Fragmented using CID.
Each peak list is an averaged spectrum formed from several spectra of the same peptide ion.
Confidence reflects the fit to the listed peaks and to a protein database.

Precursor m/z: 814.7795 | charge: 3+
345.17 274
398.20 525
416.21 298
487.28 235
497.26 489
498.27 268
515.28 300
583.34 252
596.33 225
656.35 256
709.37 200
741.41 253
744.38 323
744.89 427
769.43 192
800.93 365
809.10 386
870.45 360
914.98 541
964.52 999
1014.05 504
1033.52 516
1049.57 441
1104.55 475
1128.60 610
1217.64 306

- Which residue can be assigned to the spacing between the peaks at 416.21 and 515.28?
  The two peaks differ by 99.07; this matches valine (V), residue mass 99.07.

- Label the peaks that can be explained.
  741.41 → y_7
870.45 → y_8
1033.52 → y_9
1104.55 → y_10
1217.64 → y_11
744.38 → y_14(2+)
800.93 → y_15(2+)
914.98 → y_17(2+)
964.52 → y_18(2+)
1014.05 → y_19(2+)
1049.57 → y_20(2+)
1128.60 → y_22(2+)
345.17 → b_4
416.21 → b_5
515.28 → b_6
398.20 → b_5-18
497.26 → b_6-18
596.33 → b_7-18
487.28 → a_6
809.10 → precursor-17(3+)
498.27 → b_6-18 iso1
744.89 → y_14(2+) iso1

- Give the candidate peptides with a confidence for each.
  SVGTAVVDLLAAQLAYETHLAATK - 0.99